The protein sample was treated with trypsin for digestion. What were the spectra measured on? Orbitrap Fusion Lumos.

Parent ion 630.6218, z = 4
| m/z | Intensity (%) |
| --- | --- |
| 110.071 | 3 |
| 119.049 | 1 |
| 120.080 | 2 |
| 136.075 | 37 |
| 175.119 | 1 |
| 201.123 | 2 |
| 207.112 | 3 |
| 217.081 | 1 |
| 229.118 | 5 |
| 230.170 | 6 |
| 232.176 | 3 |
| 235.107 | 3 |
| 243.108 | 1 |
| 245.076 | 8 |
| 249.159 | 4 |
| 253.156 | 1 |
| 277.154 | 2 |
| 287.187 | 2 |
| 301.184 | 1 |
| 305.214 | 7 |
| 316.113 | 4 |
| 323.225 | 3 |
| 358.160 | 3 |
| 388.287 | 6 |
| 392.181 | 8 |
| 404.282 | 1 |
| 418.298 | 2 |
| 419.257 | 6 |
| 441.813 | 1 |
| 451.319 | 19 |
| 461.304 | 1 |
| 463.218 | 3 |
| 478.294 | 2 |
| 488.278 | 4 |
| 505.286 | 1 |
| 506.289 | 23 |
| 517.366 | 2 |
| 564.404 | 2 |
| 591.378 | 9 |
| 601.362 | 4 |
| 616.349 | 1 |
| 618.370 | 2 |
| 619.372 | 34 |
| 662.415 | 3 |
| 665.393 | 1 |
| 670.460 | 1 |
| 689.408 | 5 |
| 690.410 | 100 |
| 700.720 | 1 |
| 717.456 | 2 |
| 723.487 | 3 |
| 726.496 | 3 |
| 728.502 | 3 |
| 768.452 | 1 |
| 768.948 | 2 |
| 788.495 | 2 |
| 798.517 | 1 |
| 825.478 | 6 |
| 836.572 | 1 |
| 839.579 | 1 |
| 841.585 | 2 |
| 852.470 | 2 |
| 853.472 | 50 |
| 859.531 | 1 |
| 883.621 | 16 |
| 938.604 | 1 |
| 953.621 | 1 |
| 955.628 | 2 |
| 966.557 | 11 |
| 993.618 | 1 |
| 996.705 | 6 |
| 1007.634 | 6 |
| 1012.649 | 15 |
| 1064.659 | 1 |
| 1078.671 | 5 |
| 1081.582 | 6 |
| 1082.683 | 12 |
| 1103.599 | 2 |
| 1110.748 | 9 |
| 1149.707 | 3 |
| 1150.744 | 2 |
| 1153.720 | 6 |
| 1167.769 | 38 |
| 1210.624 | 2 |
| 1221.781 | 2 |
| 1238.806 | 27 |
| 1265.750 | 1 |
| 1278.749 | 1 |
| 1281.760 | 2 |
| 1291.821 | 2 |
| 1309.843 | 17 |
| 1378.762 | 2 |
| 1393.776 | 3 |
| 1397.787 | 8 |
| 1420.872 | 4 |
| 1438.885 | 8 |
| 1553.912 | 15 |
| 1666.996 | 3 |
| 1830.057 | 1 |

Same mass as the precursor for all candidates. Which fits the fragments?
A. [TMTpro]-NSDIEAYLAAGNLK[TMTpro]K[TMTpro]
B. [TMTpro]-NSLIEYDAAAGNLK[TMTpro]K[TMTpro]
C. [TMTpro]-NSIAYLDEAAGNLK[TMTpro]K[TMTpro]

The answer is [TMTpro]-NSIAYLDEAAGNLK[TMTpro]K[TMTpro], option C. b and y ions matched in the spectrum: 10 for A, 11 for B and 19 for C.

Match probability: 0.99
Annotation: 136.075 -> imm. Y, 201.123 -> int SI, 207.112 -> int AY-28, 217.081 -> int DE-28, 229.118 -> int LD, 235.107 -> int AY, 243.108 -> int AGN, 245.076 -> int DE, 249.159 -> int YL-28, 277.154 -> int YL, 305.214 -> intact tag, 316.113 -> int DEA, 358.160 -> int LDE, 392.181 -> int YLD, 419.257 -> b_1, 451.319 -> y_1, 463.218 -> int AYLD, 478.294 -> a_2, 488.278 -> b_2-18, 506.289 -> b_2, 591.378 -> a_3, 601.362 -> b_3-18, 619.372 -> b_3, 662.415 -> a_4, 690.410 -> b_4, 717.456 -> int GNLK[TMTpro], 768.452 -> y_9-18^2+, 768.948 -> y_9-17^2+, 825.478 -> a_5, 853.472 -> b_5, 883.621 -> y_2, 966.557 -> b_6, 996.705 -> y_3, 1081.582 -> b_7, 1110.748 -> y_4, 1150.744 -> y_5-17, 1167.769 -> y_5, 1210.624 -> b_8, 1221.781 -> y_6-17, 1238.806 -> y_6, 1309.843 -> y_7, 1420.872 -> y_8-18, 1438.885 -> y_8, 1553.912 -> y_9, 1666.996 -> y_10, 1830.057 -> y_11